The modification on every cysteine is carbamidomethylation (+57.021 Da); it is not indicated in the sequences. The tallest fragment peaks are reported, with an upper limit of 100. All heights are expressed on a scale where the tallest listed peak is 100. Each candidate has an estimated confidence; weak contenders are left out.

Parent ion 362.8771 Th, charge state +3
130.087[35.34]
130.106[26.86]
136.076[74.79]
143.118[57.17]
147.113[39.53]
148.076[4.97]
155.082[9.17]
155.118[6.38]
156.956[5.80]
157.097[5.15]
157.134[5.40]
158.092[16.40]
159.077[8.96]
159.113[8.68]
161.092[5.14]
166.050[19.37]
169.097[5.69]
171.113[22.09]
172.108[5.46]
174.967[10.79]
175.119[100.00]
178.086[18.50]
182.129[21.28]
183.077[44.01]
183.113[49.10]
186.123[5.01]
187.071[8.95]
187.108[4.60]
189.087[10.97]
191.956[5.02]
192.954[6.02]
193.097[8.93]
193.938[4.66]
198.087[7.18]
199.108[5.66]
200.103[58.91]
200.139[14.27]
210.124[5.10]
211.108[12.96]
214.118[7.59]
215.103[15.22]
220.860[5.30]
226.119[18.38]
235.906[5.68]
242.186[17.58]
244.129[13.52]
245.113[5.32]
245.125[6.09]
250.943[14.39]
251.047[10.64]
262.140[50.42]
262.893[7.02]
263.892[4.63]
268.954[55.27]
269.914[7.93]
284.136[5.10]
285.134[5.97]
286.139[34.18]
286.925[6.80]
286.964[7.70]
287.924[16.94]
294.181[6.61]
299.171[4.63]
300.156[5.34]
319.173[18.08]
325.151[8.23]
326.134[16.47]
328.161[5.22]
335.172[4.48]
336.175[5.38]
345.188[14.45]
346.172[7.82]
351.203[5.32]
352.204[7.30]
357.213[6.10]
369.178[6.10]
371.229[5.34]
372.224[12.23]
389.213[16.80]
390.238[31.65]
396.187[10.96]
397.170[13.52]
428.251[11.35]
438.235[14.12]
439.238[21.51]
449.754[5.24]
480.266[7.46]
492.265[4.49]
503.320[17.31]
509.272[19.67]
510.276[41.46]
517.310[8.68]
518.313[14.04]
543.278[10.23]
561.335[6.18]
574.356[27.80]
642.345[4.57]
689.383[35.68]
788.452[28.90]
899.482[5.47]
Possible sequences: {"VAQVDALKDK": "confident"}
Modifications: none
Chemical formula: C47H83N13O16
Calculated mass: 1085.6081 Da
Error: +1.3 ppm
Share of listed intensity explained: 29%
Protein's organism: Equus caballus
Precursor neutral mass: 1085.609 Da
Residues whose order the peaks leave open: V1-A2
Peak annotations:
- 147.113: y1 +K
- 262.140: y2 +D
- 390.238: y3 +K
- 503.320: y4 +L
- 574.356: y5 +A
- 689.383: y6 +D
- 788.452: y7 +V
- 171.113: b2 +VA
- 299.171: b3 +Q
- 130.087: y1-17
- 244.129: y2-18
- 245.113: y2-17
- 372.224: y3-18
- 187.108: y3-17^2+
- 899.482: y8-17
- 449.754: y8-18^2+
- 143.118: a2
- 286.139: VDA internal
- 300.156: DAL internal
- 357.213: LKD internal
- 428.251: DALK internal
Probably co-isolated: GGVASGFK (2+), giving b3 214.118, y2 294.181, y3 351.203, y4 438.235, y5 509.272

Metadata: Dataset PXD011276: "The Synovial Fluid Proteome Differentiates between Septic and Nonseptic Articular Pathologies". Sample from Equus caballus. The study profiles the equine synovial fluid proteome to find protein markers that separate septic from non-septic joint disease, and osteoarthritis from osteochondrosis. Synovial fluid from clinically diagnosed horses and from healthy abattoir joints was compared by label-free quantitative proteomics. The runs here cover the healthy, osteoarthritis and osteochondrosis groups. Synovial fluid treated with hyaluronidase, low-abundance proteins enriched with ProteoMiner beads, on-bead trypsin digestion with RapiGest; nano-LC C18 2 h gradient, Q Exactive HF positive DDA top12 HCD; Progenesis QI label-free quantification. Recorded for this sample: material: synovial fluid; health: osteochondrosis; extract: ProteoMiner low-abundance protein enrichment, on-bead tryptic digest. Enzyme: trypsin.